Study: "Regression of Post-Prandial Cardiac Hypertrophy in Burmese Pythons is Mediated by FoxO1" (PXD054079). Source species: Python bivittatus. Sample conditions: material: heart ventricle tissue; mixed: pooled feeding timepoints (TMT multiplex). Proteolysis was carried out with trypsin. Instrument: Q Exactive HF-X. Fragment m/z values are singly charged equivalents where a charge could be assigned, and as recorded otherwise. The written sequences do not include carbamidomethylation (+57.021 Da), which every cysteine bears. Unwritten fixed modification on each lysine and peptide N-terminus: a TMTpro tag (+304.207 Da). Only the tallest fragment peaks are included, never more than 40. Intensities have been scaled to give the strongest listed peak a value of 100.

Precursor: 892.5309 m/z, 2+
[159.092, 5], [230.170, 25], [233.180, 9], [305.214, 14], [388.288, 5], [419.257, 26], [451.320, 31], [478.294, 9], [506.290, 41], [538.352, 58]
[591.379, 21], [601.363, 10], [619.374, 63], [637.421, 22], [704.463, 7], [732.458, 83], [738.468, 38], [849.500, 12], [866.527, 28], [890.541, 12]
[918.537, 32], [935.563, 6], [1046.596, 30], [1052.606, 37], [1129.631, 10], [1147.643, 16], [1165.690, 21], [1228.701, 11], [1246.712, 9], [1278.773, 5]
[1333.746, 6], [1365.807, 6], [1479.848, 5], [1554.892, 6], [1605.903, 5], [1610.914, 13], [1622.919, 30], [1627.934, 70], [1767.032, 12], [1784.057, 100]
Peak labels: y1 +K (451.320), y2 +S (538.352), y3 +V (637.421), y4 +T (738.468), y5 +Q (866.527), y6 +W (1052.606), y7 +L (1165.690), y8 +I (1278.773), y9 +S (1365.807), b1 +N (419.257), b2 +S (506.290), b3 +I (619.374), b4 +L (732.458), b5 +W (918.537), b6 +Q (1046.596), b7 +T (1147.643), b8 +V (1246.712), b9 +S (1333.746), y5-17 (849.500), b3-18 (601.363), b7-18 (1129.631), b8-18 (1228.701), a2 (478.294), a3 (591.379), a4 (704.463), a5 (890.541), precursor (1784.057), imm W (159.092), whole tag (305.214)
Top hit: NSILWQTVSK, probability 99%
Mass error: -0.9 ppm | Protein match: Titin (TTN, A0A9F5I8Y1) | Residues: 20595-20604 | Residues whose order the peaks leave open: none